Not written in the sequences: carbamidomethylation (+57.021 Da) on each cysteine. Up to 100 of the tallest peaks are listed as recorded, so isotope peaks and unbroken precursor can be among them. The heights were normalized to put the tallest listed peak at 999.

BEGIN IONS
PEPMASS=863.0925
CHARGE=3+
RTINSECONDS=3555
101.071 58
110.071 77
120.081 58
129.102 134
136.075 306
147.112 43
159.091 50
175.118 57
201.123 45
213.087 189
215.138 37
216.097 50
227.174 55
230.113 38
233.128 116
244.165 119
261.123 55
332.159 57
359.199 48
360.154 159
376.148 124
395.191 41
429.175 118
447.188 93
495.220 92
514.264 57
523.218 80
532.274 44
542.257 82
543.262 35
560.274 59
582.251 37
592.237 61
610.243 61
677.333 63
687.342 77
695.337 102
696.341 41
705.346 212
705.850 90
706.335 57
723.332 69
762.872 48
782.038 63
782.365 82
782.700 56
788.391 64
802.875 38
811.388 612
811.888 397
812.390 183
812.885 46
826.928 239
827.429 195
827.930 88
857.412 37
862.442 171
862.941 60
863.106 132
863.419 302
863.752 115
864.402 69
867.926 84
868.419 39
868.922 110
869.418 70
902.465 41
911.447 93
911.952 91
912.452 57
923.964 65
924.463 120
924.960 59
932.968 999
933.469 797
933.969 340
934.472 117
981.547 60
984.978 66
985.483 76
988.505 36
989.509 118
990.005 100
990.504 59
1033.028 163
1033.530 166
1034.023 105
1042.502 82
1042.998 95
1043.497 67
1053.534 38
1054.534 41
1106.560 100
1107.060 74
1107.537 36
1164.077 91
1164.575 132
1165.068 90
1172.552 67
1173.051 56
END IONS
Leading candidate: YPDFSIPDGSCPALGRPLREDPK, 0.99
Precursor mass error: +0.8 ppm
Explained intensity: 56%
Bond coverage: 8 of 22
Taxon: Homo sapiens
Observed mass: 2586.256 Da
Order not shown by the fragments: Y1-P2, P7-D8, G9-D21
Peaks accounted for: 120.08 is immonium F, 129.10 is y1-H2O, 136.08 is immonium Y, 147.11 is y1, 201.12 is internal SI, 213.09 is internal PD, 233.13 is a2, 244.17 is y2, 261.12 is b2, 360.15 is internal PDF, 376.15 is b3, 447.19 is internal PDFS, 495.22 is a4, 514.26 is internal LRED, 523.22 is b4, 582.25 is a5, 592.24 is b5-H2O, 610.24 is b5, 695.34 is a6, 696.34 is a6 iso1, 723.33 is b6, 826.93 is y15++, 827.43 is y15++ iso1, 827.93 is y15++ iso2, 923.96 is y17-H2O++, 924.46 is y17-NH3++, 924.96 is y17-NH3++ iso1, 932.97 is y17++, 933.47 is y17++ iso1, 933.97 is y17++ iso2, 934.47 is y17++ iso3, 989.51 is y18++, 990.01 is y18++ iso1, 990.50 is y18++ iso2, 1033.03 is y19++, 1033.53 is y19++ iso1, 1034.02 is y19++ iso2, 1106.56 is y20++, 1107.06 is y20++ iso1, 1164.08 is y21++, 1164.58 is y21++ iso1, 1165.07 is y21++ iso2, 1172.55 is b21++, 1173.05 is b21++ iso1

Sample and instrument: Origin (species): Homo sapiens. Conditions of this sample: material: ejaculated spermatozoa. The enzyme used for digestion was trypsin. Fragmentation | HCD.